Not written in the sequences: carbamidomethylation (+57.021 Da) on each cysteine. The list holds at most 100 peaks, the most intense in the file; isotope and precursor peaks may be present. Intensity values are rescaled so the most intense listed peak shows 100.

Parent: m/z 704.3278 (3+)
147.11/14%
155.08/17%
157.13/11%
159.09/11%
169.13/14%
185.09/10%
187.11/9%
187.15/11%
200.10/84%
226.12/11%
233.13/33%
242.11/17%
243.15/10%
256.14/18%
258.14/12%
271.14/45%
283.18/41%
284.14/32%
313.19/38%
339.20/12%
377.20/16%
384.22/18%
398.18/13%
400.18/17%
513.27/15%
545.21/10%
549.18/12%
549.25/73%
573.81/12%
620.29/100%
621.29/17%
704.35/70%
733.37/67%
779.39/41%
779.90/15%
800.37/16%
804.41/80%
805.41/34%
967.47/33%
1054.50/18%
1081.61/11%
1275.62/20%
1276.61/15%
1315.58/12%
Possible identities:
* GAAALEPWNM[Oxidation]SYALAGDTEK - 99%
Precursor error: -2.9 ppm
Share of listed intensity explained: 64%
Backbone bonds with an ion: 13 of 19
Protein's organism: Chlamydomonas reinhardtii
Precursor neutral mass: 2109.962 Da
Order not fixed by the main ion series: G1-A3, P7-W8, N9-M10, G16-D17, T18-E19
Peak assignments:
y1 147.11
immonium W 159.09
b3 200.10
a4 243.15
internal PW-CO 256.14
y2-H2O 258.14
b4 271.14
internal PW 284.14
internal ALAG 313.19
y3 377.20
b5 384.22
internal PWN 398.18
b6 513.27
y5 549.25
y6 620.29
y6 iso1 621.29
y7 733.37
y8 804.41
y8 iso1 805.41
y9 967.47
y10 1054.50
y12 1315.58

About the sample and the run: The analysed material came from Chlamydomonas reinhardtii. The sample: material: soluble secretome of mating gametes; extract: SDS-PAGE gel slice, tryptic digest. Protease used: trypsin. The mass spectrometer was Orbitrap Fusion.